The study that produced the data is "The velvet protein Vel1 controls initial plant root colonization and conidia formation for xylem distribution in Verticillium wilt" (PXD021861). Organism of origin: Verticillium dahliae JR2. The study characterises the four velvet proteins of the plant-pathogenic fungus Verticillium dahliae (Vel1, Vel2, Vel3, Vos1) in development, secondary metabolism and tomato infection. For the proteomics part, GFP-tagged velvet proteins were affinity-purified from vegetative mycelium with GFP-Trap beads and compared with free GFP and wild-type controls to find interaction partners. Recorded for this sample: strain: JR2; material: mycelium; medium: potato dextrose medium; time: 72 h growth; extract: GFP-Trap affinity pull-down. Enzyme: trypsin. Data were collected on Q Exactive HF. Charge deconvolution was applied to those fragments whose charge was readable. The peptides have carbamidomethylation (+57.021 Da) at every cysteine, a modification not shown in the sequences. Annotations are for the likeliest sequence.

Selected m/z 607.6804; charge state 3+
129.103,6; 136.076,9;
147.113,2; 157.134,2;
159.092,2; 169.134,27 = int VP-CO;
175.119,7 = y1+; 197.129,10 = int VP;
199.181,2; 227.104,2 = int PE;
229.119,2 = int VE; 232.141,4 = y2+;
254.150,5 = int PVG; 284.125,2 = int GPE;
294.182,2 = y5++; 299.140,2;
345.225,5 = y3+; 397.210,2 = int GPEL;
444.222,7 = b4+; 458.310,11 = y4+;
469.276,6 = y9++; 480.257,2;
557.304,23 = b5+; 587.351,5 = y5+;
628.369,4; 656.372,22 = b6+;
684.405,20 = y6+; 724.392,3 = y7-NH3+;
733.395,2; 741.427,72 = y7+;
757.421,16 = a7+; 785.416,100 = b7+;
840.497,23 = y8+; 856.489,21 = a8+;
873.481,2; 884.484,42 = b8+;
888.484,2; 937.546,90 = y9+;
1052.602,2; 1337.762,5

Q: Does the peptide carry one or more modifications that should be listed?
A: No, none.

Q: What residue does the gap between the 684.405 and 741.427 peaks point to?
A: Difference 57.022, in line with glycine (G) (residue mass 57.021).

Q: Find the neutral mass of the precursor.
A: It is 1820.019 Da, since (m/z − 1.00728) × 3 gives that value.

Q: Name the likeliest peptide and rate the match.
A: {"RTGEIVEVPVGPELLGR": "very high, 99%"}

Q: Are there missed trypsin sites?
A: The number of missed sites is 1: after R1.